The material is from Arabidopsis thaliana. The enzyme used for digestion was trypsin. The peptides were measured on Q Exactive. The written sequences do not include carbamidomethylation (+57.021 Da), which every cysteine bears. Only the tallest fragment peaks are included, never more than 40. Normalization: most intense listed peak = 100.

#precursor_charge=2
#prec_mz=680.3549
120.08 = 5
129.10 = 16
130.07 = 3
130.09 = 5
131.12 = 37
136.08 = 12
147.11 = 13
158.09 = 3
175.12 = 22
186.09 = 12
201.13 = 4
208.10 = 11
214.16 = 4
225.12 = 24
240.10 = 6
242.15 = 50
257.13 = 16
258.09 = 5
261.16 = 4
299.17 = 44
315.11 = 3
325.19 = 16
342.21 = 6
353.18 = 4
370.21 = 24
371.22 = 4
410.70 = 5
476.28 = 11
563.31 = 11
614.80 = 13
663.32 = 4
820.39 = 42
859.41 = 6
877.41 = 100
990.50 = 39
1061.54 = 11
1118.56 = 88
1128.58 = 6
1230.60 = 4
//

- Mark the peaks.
  147.11 [y1 +K]; 476.28 [y4 +SLE]; 563.31 [y5 +S]; 820.39 [y7 +PC]; 410.70 [y7^2+]; 877.41 [y8 +G]; 990.50 [y9 +I]; 1061.54 [y10 +A]; 1118.56 [y11 +G]; 242.15 [b2 +IQ]; 299.17 [b3 +G]; 370.21 [b4 +A]; 129.10 [y1-18]; 130.09 [y1-17]; 859.41 [y8-18]; 614.80 [y12-18^2+]; 225.12 [b2-17]; 353.18 [b4-17]; 214.16 [a2]; 342.21 [a4]; 158.09 [int(QG-28)]; 186.09 [int(QG)]; 201.13 [int(SL)]; 257.13 [int(QGA)]; 258.09 [int(PC)]; 315.11 [int(GPC)]

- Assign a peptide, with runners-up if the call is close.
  {"IQGAIGPCSSLEK": "confident"}

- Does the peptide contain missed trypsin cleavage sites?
  No site was missed.

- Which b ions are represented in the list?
  b2, b3 and b4.